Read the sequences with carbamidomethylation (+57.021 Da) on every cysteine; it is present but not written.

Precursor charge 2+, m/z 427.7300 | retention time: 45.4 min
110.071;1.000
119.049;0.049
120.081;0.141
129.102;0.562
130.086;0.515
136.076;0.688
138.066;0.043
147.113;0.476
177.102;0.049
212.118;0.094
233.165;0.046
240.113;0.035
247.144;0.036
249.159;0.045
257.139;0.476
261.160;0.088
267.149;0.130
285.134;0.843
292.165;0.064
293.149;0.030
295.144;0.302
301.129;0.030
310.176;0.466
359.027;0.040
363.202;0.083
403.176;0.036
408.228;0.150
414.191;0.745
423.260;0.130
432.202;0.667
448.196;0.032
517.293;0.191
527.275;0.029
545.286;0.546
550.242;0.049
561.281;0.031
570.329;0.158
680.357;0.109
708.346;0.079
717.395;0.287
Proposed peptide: HFFLYK (99%)
Modified residues: none | Chemical formula: C45H59N9O8 | Precursor error: -3.8 ppm | Bonds covered: 5 of 5 | Observed mass: 853.445 Da
Annotation:
* 110.071 = imm H
* 120.081 = imm F
* 129.102 = y1-H2O
* 130.086 = y1-NH3
* 136.076 = imm Y
* 147.113 = y1
* 233.165 = internal FL-CO
* 257.139 = a2
* 261.160 = internal FL
* 267.149 = internal FF-CO
* 285.134 = b2
* 292.165 = y2-H2O
* 293.149 = y2-NH3
* 295.144 = internal FF
* 310.176 = y2
* 408.228 = internal FFL
* 414.191 = b3-H2O
* 423.260 = y3
* 432.202 = b3
* 517.293 = a4
* 527.275 = b4-H2O
* 545.286 = b4
* 570.329 = y4
* 680.357 = a5
* 708.346 = b5
* 717.395 = y5

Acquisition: Sample: Homo sapiens. Fragmentation method: HCD.